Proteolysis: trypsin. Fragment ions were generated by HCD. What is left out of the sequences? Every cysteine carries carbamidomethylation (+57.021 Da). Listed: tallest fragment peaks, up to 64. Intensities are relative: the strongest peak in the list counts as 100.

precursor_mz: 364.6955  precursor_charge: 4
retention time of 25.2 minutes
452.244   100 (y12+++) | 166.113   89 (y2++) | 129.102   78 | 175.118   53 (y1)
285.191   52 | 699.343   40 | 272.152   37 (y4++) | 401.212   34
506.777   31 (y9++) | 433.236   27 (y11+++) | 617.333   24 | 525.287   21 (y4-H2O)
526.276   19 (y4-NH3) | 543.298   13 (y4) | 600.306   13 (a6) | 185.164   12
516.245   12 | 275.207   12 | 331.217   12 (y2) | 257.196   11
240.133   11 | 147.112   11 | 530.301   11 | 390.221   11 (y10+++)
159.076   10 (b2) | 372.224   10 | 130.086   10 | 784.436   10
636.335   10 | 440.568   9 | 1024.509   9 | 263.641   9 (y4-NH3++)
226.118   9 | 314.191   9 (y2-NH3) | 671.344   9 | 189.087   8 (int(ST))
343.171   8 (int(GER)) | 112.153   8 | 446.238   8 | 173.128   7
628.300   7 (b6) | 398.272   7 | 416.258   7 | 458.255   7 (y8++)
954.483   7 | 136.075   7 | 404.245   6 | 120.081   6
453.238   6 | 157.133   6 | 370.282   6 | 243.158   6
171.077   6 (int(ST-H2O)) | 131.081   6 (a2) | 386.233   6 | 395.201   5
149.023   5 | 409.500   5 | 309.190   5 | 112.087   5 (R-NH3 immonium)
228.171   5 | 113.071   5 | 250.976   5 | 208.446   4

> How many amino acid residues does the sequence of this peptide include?
13 amino acid residues.

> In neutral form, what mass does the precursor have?
The expression (m/z − 1.00728) × 4 evaluates to 1454.753 Da.

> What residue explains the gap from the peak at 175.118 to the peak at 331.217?
They sit 156.099 apart, and that matches arginine (R) (residue mass 156.101).

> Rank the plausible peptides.
TGERPSTALPDRR
P(correct): 99%

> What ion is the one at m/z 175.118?
The peak at m/z 175.118 comes from y1, that is, the last residue (R), charge 1+.

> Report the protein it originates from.
Sialidase-1 (NEU1, Q99519), residues 2 to 14.